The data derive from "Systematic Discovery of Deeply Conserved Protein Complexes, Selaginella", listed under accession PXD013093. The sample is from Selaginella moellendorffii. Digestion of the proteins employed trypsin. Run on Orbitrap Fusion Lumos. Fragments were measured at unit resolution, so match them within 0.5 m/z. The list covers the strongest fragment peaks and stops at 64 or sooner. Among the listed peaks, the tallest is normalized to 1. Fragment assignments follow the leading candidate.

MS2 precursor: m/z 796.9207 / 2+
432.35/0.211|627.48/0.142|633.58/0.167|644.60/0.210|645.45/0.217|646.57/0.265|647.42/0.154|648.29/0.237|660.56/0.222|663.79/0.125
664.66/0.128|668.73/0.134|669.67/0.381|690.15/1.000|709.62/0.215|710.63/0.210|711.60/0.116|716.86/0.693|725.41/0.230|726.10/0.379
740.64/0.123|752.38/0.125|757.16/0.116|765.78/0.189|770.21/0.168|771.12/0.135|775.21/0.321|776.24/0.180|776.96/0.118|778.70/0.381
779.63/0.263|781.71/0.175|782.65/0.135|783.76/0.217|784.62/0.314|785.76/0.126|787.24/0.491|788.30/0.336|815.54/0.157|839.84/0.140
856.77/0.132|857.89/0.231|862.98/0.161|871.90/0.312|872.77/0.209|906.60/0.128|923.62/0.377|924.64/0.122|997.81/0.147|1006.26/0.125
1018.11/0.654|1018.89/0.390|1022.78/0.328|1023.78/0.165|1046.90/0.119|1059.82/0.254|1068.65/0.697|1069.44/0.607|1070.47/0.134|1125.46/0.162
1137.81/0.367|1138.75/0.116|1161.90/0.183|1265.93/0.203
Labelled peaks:
432.35 y(3) +KER
923.62 y(7)
1022.78 y(8) +V
1137.81 y(9) +D
1265.93 y(10) +Q
633.58 y(10)^2
690.15 y(11)^2 +L
1046.90 b(9)
1161.90 b(10) +D
906.60 y(7)-17
924.64 y(7)+i
1023.78 y(8)+i
1138.75 y(9)+i
Candidate: TILQDVQFTDKER
Match confidence: 99%
Modified residues: none
Molecular formula: C69H113N19O24
Share of listed intensity explained: 22%
Cleavages seen: 7 of 12
Observed mass: 1591.827 Da